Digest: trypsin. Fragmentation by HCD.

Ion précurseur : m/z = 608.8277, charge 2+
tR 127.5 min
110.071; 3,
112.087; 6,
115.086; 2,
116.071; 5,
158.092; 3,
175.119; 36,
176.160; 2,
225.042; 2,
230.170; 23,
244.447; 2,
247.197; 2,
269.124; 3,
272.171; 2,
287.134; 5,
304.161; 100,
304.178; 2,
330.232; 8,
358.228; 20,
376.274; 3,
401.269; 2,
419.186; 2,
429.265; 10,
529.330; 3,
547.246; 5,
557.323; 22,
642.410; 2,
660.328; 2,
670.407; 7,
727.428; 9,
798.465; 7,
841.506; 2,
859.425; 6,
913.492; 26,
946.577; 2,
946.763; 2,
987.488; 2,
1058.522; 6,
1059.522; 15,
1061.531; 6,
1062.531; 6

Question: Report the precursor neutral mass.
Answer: In daltons, 1215.641, from (m/z − 1.00728) × 2.

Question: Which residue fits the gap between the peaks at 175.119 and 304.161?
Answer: The two peaks differ by 129.042; this matches glutamate (E), residue mass 129.043.

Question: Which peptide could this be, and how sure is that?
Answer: (+229.16)-QAQLGADER (confidence 0.99)

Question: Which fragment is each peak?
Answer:
y2	304.161
y1	175.119
b7	913.492
tag ion	230.170
b3	557.323
b1	358.228
b2	429.265
b5	727.428
a1	330.232
b6	798.465
b4	670.407
y8	859.425
imm(R-NH3)	112.087
y5	547.246
y2-NH3	287.134
y1-NH3	158.092
a3	529.330
a4	642.410
y6	660.328
y3	419.186
a2	401.269

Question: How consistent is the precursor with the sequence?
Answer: A theoretical m/z of 608.8278 puts the error at -0.2 ppm.

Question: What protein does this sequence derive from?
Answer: Cilia- and flagella-associated protein 43 (CFAP43, A8JAF2), residues 1177 to 1185; number of other genes with the same peptide: 1.

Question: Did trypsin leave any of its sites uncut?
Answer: No missed sites.